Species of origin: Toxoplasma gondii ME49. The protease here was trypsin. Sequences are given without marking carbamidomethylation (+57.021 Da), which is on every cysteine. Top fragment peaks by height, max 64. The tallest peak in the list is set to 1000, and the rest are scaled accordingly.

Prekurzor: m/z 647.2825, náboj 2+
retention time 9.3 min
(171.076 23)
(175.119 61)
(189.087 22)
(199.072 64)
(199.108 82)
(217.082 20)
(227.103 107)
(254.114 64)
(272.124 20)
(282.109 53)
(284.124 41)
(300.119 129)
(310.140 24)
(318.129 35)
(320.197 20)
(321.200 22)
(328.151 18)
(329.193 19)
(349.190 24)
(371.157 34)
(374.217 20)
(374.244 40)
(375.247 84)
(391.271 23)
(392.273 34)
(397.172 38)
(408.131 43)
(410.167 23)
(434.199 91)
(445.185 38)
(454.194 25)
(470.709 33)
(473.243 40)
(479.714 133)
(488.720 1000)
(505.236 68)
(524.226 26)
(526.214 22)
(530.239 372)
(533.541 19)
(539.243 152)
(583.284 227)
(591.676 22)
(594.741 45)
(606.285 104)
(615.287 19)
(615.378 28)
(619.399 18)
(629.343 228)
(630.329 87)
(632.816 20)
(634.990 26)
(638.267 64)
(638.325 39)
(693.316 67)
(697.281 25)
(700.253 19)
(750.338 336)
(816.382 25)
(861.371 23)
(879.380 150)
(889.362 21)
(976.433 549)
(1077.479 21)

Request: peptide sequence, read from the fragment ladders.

In neutral form, the 2+ precursor at m/z 647.2825 has a mass of 1292.550 Da.

Starting from water plus a proton (19.018), the y series reads from the C-terminus:
y1 175.119: +156.101 = R
y? 434.199: +259.080 = a gap, perhaps C(+57.02) + V, or M + Q
y? 505.236: +71.037 = A
y? 606.285: +101.049 = T
y? 693.316: +87.031 = S
y? 750.338: +57.022 = G
y? 879.380: +129.042 = E
y? 976.433: +97.053 = P
y? 1077.479: +101.046 = T
Last y ion to MH+: 216.08 = a gap, perhaps D + T, or E + S

In the b series, reading runs from the N-terminus and begins at a proton (1.007):
b2 217.082: +216.075 = a gap, perhaps D + T, or E + S
b3 318.129: +101.047 = T

What the steps support is <216.075>TPEGSTA<259.080>R; they leave the rest open.

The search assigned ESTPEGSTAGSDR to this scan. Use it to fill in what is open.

- ES: calculated 216.075, observed 216.075
- GSD: calculated 259.080, observed 259.080
Total: 1292.548 Da calculated, 1292.550 Da from the precursor.

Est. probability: 0.99
Annotation: 488.720 is y10++, 976.433 is y10+, 530.239 is y11-H2O++, 750.338 is y8+, 539.243 is y11++, 879.380 is y9+, 479.714 is y10-H2O++, 300.119 is b3-H2O+, 227.103 is internal PE, 606.285 is y6+, 434.199 is y4+, 199.108 is internal TP, 505.236 is y5+, 693.316 is y7+, 199.072 is b2-H2O+, 175.119 is y1+, 284.124 is internal PEG, 397.172 is b4-H2O+, 318.129 is b3+, 371.157 is internal PEGS, 310.140 is internal TPE-H2O, 861.371 is y9-H2O+, 189.087 is a2+, 526.214 is b5-H2O+, 1077.479 is y11+, 217.082 is b2+, 328.151 is internal TPE